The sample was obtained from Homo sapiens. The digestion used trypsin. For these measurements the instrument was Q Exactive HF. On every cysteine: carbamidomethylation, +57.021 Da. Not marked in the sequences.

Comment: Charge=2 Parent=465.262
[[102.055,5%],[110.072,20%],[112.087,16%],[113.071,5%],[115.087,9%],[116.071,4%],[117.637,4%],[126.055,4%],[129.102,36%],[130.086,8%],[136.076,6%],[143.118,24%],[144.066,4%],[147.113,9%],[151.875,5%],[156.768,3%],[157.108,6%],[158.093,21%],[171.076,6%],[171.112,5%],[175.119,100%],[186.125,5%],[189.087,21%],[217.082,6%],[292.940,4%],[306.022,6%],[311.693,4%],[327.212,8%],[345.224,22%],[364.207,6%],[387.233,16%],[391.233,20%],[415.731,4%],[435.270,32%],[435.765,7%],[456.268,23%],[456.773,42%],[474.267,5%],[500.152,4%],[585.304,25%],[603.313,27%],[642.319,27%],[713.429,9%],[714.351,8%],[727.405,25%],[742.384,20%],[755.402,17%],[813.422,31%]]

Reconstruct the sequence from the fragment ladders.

Neutral mass 928.509 Da (precursor m/z 465.262, 2+).

y series | from C-terminus | start H2O + H+ (19.018):
y1 175.119: +156.101 = R
y3 345.224: +170.105 = maybe A + V, or G + L/I; order not shown
y4 474.267: +129.043 = E
y5 603.313: +129.046 = E
Difference between MH+ and the last y ion: 326.20 = a stretch that the mass alone does not identify

Starting from a proton (1.007), the b series reads from the N-terminus:
b2 171.112: +170.105 = maybe A + V, or G + L/I; order not shown
b3 327.212: +156.100 = R
b5 585.304: +258.092 = possibly E + E
b6 642.319: +57.015 = G
b7 755.402: +113.083 = L/I
Subtract the last b ion from the whole peptide (MH+, less water): 156.10 = R

These singly charged ions give only part of the sequence: (170.105 Da)REEGLR. Read L as L or I.

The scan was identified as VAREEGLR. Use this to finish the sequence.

170.105 Da is VA, whose residues add up to 170.106.
The peptide's calculated mass is 928.509 Da.

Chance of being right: 0.99
Peak labels:
imm E: 102.055
imm R-NH3: 112.087
a2: 143.118
y1-H2O: 157.108
y1-NH3: 158.093
b2: 171.112
y1: 175.119
b3: 327.212
y3: 345.224
y7²⁺: 415.731
y4: 474.267
b5: 585.304
y5: 603.313
b6: 642.319
a7: 727.405
y6-NH3: 742.384
b7: 755.402
y7-NH3: 813.422